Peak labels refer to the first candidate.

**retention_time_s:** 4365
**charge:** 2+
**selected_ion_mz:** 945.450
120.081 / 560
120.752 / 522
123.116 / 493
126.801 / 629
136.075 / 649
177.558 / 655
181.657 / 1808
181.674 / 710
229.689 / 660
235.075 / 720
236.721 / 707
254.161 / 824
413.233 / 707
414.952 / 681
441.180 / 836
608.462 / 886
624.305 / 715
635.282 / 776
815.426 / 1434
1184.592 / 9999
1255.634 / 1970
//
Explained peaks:
815.426: y(7)
1184.592: y(11)
1255.634: y(12) +A
235.075: b(2) +SM(+15.99)
Top candidate: SM(+15.99)SELAAPGNTPSLDEVR
Match confidence: low
Precursor neutral mass: 1888.885 Da

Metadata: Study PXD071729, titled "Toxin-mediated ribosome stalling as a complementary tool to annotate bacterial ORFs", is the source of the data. This one is from Mycobacterium tuberculosis H37Rv. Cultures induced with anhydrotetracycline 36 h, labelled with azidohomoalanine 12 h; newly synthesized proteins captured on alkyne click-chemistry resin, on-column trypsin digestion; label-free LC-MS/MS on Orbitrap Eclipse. The proteins underwent trypsin digestion. Mass spectrometer: Orbitrap Eclipse.